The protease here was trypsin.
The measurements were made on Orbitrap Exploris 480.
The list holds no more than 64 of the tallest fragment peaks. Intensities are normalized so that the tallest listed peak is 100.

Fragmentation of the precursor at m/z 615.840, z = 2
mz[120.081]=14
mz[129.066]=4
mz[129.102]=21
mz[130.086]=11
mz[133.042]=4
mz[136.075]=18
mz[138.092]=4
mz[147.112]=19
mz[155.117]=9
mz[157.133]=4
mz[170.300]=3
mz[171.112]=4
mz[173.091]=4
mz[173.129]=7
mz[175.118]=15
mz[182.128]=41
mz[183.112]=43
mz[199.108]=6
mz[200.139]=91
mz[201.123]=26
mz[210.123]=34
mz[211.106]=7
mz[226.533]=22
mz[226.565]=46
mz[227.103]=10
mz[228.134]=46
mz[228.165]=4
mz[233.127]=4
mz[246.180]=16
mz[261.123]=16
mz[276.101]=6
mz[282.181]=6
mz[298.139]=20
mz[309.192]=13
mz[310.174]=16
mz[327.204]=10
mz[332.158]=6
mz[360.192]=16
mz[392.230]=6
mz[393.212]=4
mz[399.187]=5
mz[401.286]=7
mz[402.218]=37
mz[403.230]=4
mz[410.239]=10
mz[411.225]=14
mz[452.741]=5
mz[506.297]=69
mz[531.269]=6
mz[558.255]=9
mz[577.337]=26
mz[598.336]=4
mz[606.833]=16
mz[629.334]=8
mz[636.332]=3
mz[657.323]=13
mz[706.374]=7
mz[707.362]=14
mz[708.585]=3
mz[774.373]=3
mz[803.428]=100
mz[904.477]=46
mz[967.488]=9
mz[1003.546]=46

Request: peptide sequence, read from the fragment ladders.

Neutral precursor mass: 1229.665 Da, from m/z 615.840 at charge 2+.

The y-ion series, read from the C-terminus, with a start of 19.018 (water plus a proton):
y1 147.112: +128.094 = K
y2 246.180: +99.068 = V
y4 506.297: +260.117 = possibly L/I + M(+15.99), or P + Y (order not shown)
y5 577.337: +71.040 = A
y6 706.374: +129.037 = E
y7 803.428: +97.054 = P
y8 904.477: +101.049 = T
y9 1003.546: +99.069 = V
Remainder from the last y ion to MH+: 227.13 = possibly A + R, or L/I + N, or Q + V (order not shown)

Start at 1.007 (a proton) and follow the b series from the N-terminus:
b2 228.134: +227.127 = possibly A + R, or L/I + N, or Q + V (order not shown)
b3 327.204: +99.070 = V

These singly charged ions give only part of the sequence: [gap 227.127]VTPEA[gap 260.117]VK.

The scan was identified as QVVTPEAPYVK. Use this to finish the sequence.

227.127: QV, 227.127 by calculation
260.117: PY, 260.116 by calculation
Peptide mass: 1229.666 Da (calculated).

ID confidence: firm, 99%
Annotation: 803.428 = y7, 200.139 = a2, 506.297 = y4, 904.477 = y8, 228.134 = b2, 1003.546 = y9, 183.112 = internal VT-H2O, 402.218 = y7++, 210.123 = b2-H2O, 201.123 = internal VT, 577.337 = y5, 129.102 = y1-H2O, 298.139 = internal PEA, 147.112 = y1, 136.075 = Y immonium, 360.192 = internal PYV, 310.174 = b3-NH3, 261.123 = internal PY, 246.180 = y2, 606.833 = prec-H2O++, 411.225 = b4-NH3, 309.192 = b3-H2O, 657.323 = internal PEAPYV, 130.086 = y1-NH3, 327.204 = b3, 410.239 = b4-H2O, 227.103 = internal PE, 558.255 = internal PEAPY, 967.488 = b9-H2O, 173.129 = internal VT-CO, 706.374 = y6, 211.106 = b2-NH3, 332.158 = internal APY, 199.108 = internal TP, 452.741 = y8++, 399.187 = internal TPEA, 171.112 = internal TP-CO, 233.127 = internal PY-CO, 393.212 = y7-H2O++, 636.332 = b6-H2O